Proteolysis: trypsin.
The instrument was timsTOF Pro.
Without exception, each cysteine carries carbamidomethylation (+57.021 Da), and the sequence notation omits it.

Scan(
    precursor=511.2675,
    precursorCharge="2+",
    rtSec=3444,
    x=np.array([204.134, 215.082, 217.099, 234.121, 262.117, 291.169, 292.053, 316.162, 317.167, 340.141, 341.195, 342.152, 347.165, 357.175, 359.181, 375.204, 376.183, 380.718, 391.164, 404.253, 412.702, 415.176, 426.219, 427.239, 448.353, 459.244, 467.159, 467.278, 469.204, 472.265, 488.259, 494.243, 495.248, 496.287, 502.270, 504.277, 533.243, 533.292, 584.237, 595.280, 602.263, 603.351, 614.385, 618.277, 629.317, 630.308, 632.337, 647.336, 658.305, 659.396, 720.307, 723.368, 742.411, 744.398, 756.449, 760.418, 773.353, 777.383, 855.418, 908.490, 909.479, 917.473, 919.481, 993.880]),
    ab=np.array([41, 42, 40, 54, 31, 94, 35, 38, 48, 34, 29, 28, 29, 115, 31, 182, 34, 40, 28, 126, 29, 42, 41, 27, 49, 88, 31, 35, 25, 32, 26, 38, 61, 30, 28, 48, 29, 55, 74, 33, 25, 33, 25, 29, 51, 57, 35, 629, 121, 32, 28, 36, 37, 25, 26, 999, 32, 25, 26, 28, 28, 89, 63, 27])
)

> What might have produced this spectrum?
NFLNELSGK
Probability: 0.99

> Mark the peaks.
{"y7": 760.418, "y6": 647.336, "b3": 375.204, "y4": 404.253, "int LNE": 357.175, "y3": 291.169, "y6-NH3": 630.308, "y5": 533.292, "a2": 234.121, "y6-H2O": 629.317, "y2": 204.134, "y7++": 380.718, "y7-H2O": 742.411, "b2": 262.117, "b5": 618.277, "p-H2O++": 502.270}

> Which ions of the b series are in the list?
b2, b3 and b5.

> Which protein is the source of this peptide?
TonB-linked outer membrane protein, SusC/RagA family (SAMN05444388_103393, A0A1M5LAZ5), residues 139 to 147.